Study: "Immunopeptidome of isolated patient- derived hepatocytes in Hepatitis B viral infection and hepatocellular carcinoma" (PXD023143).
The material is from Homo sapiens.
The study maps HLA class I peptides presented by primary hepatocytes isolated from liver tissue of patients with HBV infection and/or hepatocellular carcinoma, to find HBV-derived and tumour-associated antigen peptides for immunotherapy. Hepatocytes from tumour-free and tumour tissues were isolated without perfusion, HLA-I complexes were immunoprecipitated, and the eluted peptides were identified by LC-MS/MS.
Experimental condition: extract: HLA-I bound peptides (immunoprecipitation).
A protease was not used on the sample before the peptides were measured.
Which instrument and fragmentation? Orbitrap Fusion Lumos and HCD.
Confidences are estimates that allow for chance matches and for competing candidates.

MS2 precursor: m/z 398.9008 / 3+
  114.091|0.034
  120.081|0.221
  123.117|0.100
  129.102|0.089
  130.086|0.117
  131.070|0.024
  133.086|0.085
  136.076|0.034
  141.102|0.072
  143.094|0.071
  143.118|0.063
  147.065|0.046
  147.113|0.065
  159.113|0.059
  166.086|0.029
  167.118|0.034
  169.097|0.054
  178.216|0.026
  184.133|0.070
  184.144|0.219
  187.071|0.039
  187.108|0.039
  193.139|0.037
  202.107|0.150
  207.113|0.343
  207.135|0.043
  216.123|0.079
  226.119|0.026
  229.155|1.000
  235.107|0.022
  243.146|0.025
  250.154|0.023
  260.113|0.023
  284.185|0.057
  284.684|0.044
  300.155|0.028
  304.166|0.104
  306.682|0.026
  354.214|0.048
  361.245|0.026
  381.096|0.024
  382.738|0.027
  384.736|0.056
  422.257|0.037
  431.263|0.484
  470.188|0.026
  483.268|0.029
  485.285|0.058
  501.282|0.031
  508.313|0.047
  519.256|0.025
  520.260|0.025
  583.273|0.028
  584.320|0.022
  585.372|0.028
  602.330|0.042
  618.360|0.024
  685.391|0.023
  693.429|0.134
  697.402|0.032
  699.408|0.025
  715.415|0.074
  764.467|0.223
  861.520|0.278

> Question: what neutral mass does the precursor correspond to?
1193.681 Da, the result of (m/z minus 1.00728) times 3.

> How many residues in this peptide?
Peptide length = 11 residues.

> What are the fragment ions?
147.113 y1+ +K, 361.245 y3+ +TI, 508.313 y4+ +F, 693.429 y6+ +GK, 764.467 y7+ +A, 382.738 y7++, 861.520 y8+ +P, 431.263 y8++, 187.108 b2+ +VS, 129.102 y1-H2O+, 130.086 y1-NH3+, 422.257 y8-H2O++, 169.097 b2-H2O+, 159.113 a2+, 226.119 internal PAG, 354.214 internal PAGK, 501.282 internal PAGKF, 602.330 internal PAGKFT, 120.081 F immonium

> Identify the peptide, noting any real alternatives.
VSFPAGKFTIK
P(correct): 99%

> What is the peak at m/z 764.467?
The peak at m/z 764.467 comes from y7+, that is, the last 7 residues (AGKFTIK), charge 1+.

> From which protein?
Putative phospholipase B-like 2 (PLBD2, Q8NHP8), residues 200 to 210.

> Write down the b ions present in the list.
b2.

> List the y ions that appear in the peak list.
y1, y3, y4, y6, y7 and y8.